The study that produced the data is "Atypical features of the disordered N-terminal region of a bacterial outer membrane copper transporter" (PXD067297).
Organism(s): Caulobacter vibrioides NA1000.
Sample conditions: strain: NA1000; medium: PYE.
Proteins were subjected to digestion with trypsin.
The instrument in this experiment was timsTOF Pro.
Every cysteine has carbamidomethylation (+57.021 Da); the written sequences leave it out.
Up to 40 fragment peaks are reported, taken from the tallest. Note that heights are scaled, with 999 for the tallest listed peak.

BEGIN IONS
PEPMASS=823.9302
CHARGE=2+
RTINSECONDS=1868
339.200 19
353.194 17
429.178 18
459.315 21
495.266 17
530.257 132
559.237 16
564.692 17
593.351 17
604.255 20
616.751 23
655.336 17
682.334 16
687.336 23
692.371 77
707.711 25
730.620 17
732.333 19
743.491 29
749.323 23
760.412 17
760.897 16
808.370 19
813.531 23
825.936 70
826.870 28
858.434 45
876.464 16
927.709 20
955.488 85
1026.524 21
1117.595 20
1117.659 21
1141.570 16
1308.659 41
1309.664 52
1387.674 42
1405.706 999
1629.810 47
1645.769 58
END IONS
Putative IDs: {"AGLPPANAPNLTPEER": "good, 90%"}
PTMs: none | Theoretical neutral mass: 1645.8424 Da | Precursor error: +2.1 ppm | Share of listed intensity explained: 69% | Cleavages seen: 6 of 15 | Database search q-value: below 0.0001 | Species: Caulobacter vibrioides | Precursor neutral mass: 1645.846 Da | Order taken from the database: A1-L3, P5-N7, N10-T12, P13-R16
Ion assignments: 1405.706 y13+, 530.257 y4+, 955.488 y8+, 692.371 b8+, 1309.664 y12+ isotope, 858.434 y7+, 1387.674 y13-H2O+, 1308.659 y12+, 1026.524 y9+, 1117.595 b12+, 339.200 b4+